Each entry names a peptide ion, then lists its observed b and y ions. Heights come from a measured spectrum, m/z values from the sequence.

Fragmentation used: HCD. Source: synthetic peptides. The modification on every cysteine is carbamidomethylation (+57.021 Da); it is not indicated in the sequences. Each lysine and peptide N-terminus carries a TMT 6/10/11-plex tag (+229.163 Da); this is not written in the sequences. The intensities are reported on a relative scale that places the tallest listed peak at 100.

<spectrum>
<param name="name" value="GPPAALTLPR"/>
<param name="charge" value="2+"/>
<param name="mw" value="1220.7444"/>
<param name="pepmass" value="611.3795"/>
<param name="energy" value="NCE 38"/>
<Mz>175.119 272.172 287.192 384.244 385.256 419.761 468.287 486.303 552.334 599.388 623.371 670.425 736.456 741.462 837.503 838.515 935.567 950.587</Mz>
<i>27 48 100 16 14 19 36 12 39 9 94 13 38 10 56 52 53 24</i>
<annotation>"y1" "y2" "b1" "b2" "y3" "y8^2" "y9^2" "y4" "b4" "y5" "b5" "y6" "b6" "y7" "b7" "y8" "y9" "b8"</annotation>
</spectrum>

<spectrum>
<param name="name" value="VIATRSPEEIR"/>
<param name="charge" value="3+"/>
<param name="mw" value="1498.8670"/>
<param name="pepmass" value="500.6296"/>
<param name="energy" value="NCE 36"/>
<Mz>175.119 288.203 322.174 329.239 365.690 385.758 417.246 429.274 442.323 443.741 494.265 513.360 529.783 542.322 546.288 586.325 606.843 614.407 643.341 663.385 730.373 1058.559 1212.679</Mz>
<i>44 83 14 17 3 26 11 8 18 2 1 23 3 33 8 13 100 7 35 14 27 4 2</i>
<annotation>"y1" "y2" "y5^2" "b1" "y6^2" "b5^2" "y3" "b6^2" "b2" "y7^2" "y8^2" "b3" "y9^2" "b8^2" "y4" "y10^2" "b9^2" "b4" "y5" "b10^2" "y6" "y9" "b9"</annotation>
</spectrum>

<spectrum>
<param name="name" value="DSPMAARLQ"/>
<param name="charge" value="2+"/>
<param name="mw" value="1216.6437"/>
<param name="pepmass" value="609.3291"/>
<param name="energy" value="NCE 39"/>
<Mz>147.076 260.160 345.197 416.262 432.229 479.753 487.299 529.282 536.295 558.336 660.322 689.376 731.360 786.429 802.397 873.461</Mz>
<i>51 16 100 7 38 66 7 5 6 11 57 5 51 33 18 92</i>
<annotation>"y1" "y2" "b1" "y3" "b2" "b7^2" "y4" "b3" "b8^2" "y5" "b4" "y6" "b5" "y7" "b6" "y8"</annotation>
</spectrum>

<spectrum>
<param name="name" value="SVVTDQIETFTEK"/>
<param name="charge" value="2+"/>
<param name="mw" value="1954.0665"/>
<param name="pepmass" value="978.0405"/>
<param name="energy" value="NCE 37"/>
<Mz>317.202 376.276 416.271 505.318 515.339 606.366 616.387 731.414 753.434 854.482 859.472 972.556 983.525 1096.609 1101.599 1202.647 1224.667 1339.694 1349.715 1440.742 1539.810</Mz>
<i>73 82 100 31 69 38 22 85 23 28 38 17 22 8 12 5 10 3 1 5 2</i>
<annotation>"b1" "y1" "b2" "y2" "b3" "y3" "b4" "b5" "y4" "y5" "b6" "b7" "y6" "y7" "b8" "b9" "y8" "y9" "b10" "y10" "y11"</annotation>
</spectrum>

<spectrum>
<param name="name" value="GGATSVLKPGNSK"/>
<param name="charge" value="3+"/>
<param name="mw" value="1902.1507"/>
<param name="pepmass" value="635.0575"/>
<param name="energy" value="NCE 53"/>
<Mz>287.192 344.213 376.276 415.250 463.308 516.298 577.351 603.330 634.372 702.398 731.425 815.482</Mz>
<i>20 29 27 43 16 49 9 100 12 39 42 12</i>
<annotation>"b1" "b2" "y1" "b3" "y2" "b4" "y3" "b5" "y4" "b6" "y5" "b7"</annotation>
</spectrum>

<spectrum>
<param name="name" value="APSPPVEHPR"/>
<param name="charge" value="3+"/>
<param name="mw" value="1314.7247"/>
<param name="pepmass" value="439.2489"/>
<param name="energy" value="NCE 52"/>
<Mz>175.119 272.172 301.207 398.260 409.231 485.292 538.273 637.342 734.394</Mz>
<i>30 23 100 17 10 53 5 4 6</i>
<annotation>"y1" "y2" "b1" "b2" "y3" "b3" "y4" "y5" "y6"</annotation>
</spectrum>

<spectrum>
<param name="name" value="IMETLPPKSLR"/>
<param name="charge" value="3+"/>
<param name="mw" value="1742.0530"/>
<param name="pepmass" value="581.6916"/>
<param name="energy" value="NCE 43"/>
<Mz>175.119 288.203 343.254 375.235 415.276 463.803 474.295 520.345 570.869 603.337 635.390 684.920 700.910 704.385 728.436 732.493 784.978 817.469 829.546 926.598 1039.682 1140.730 1269.773</Mz>
<i>100 9 74 9 9 72 45 10 12 79 5 6 18 74 5 4 6 25 20 58 7 7 6</i>
<annotation>"y1" "y2" "b1" "y3" "y5^2" "y6^2" "b2" "y7^2" "y8^2" "b3" "y9^2" "b8^2" "y10^2" "b4" "b9^2" "y4" "b10^2" "b5" "y5" "y6" "y7" "y8" "y9"</annotation>
</spectrum>

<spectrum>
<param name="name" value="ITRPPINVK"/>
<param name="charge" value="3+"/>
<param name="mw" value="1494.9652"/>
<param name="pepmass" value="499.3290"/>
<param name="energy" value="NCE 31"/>
<Mz>295.197 300.705 343.254 349.232 376.276 397.758 400.266 444.302 448.792 454.300 475.344 511.321 526.843 560.856 577.366 589.387 600.403 702.471 799.524 896.577 1021.636 1120.704</Mz>
<i>2 40 33 3 73 3 12 10 100 7 42 13 7 10 40 98 15 12 13 27 2 3</i>
<annotation>"y3^2" "b3^2" "b1" "b4^2" "y1" "b5^2" "y5^2" "b2" "y6^2" "b6^2" "y2" "b7^2" "y7^2" "b8^2" "y8^2" "y3" "b3" "y4" "y5" "y6" "b7" "b8"</annotation>
</spectrum>

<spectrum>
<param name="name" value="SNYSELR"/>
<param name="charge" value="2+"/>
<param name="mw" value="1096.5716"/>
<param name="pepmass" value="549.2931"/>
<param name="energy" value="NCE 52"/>
<Mz>175.119 288.203 317.202 417.246 431.245 504.278 594.308 667.341 681.341 781.384 810.383</Mz>
<i>100 57 22 4 65 5 25 2 15 2 3</i>
<annotation>"y1" "y2" "b1" "y3" "b2" "y4" "b3" "y5" "b4" "y6" "b5"</annotation>
</spectrum>

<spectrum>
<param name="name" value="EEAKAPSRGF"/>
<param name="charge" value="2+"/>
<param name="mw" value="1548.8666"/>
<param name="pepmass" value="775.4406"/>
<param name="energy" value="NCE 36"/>
<Mz>359.213 488.255 494.297 531.817 559.292 563.294 586.340 596.338 634.331 664.390 692.901 916.550 987.588 991.589 1062.626 1191.668</Mz>
<i>58 72 46 30 19 74 13 82 50 100 28 76 47 29 97 83</i>
<annotation>"b1" "b2" "b5^2" "y8^2" "b3" "y5" "b7^2" "y9^2" "y6" "b8^2" "b9^2" "b4" "b5" "y7" "y8" "y9"</annotation>
</spectrum>

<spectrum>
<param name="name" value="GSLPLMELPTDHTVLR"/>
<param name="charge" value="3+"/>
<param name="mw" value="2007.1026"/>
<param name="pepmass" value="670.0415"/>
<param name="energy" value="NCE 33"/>
<Mz>175.119 288.203 313.193 374.224 421.230 469.756 487.308 488.319 526.298 625.378 656.340 697.445 740.405 828.485 841.453 938.505 957.528 1051.589 1070.612 1180.632</Mz>
<i>12 2 5 5 5 76 45 14 17 29 2 100 7 24 14 98 52 7 10 7</i>
<annotation>"y1" "y2" "y5^2" "b2" "y7^2" "y8^2" "b3" "y4" "y9^2" "y5" "y11^2" "b5" "y6" "b6" "y7" "y8" "b7" "y9" "b8" "y10"</annotation>
</spectrum>

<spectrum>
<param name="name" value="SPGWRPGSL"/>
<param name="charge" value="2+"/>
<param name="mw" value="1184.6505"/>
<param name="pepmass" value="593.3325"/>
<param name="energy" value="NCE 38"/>
<Mz>132.102 219.134 317.202 373.208 407.232 435.235 471.276 484.269 527.785 529.309 657.356 772.410 869.463</Mz>
<i>6 14 83 45 68 6 35 7 23 8 30 10 100</i>
<annotation>"y1" "y2" "b1" "y4" "b5^2" "y8^2" "b3" "b7^2" "b8^2" "y5" "b4" "y7" "y8"</annotation>
</spectrum>